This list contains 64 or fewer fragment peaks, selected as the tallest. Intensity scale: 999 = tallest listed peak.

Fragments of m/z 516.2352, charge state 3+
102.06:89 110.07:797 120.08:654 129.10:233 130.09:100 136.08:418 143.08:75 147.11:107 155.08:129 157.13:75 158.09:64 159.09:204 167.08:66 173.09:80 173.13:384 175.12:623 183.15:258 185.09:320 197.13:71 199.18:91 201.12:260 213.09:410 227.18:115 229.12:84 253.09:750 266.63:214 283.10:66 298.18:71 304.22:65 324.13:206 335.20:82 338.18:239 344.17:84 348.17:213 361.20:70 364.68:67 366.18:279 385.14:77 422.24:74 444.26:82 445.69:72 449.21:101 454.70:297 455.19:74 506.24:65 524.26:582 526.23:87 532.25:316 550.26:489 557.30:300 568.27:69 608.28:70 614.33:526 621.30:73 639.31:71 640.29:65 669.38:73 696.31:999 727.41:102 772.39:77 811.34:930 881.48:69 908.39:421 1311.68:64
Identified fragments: 696.31 y5, 811.34 y6, 110.07 immonium H, 253.09 b2, 175.12 y1, 524.26 y3, 550.26 b5-H2O, 908.39 y7, 136.08 immonium Y, 213.09 internal PD, 185.09 internal PD-CO, 454.70 y7++, 366.18 b3, 201.12 internal DI-CO, 338.18 a3, 348.17 b3-H2O, 159.09 immonium W, 155.08 internal TA-H2O, 449.21 b4-H2O, 229.12 internal DI, 344.17 y2-NH3, 173.09 internal TA, 385.14 internal PDGD, 621.30 b6-H2O, 445.69 y7-H2O++, 639.31 b6, 361.20 y2, 568.27 b5, 158.09 y1-NH3
Candidate peptides:
  HDITTAPDGDYWR, high
Mods: none
Chemical formula: C68H95N19O23
Monoisotopic mass: 1545.6848 Da
Precursor mass error: -0.7 ppm
Share of listed intensity explained: 64%
Protein match: Carboxypeptidase Z (CPZ, Q66K79)
Location: 530-542
Species: Homo sapiens
Observed mass: 1545.684 Da
Residues the ladder does not order: H1-D2, G9-D10

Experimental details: This one is from Homo sapiens. Conditions of this sample: material: brain microvessels; extract: tryptic peptides (FASP). Digestion was done with trypsin. Fragmentation: HCD; instrument: Q Exactive HF.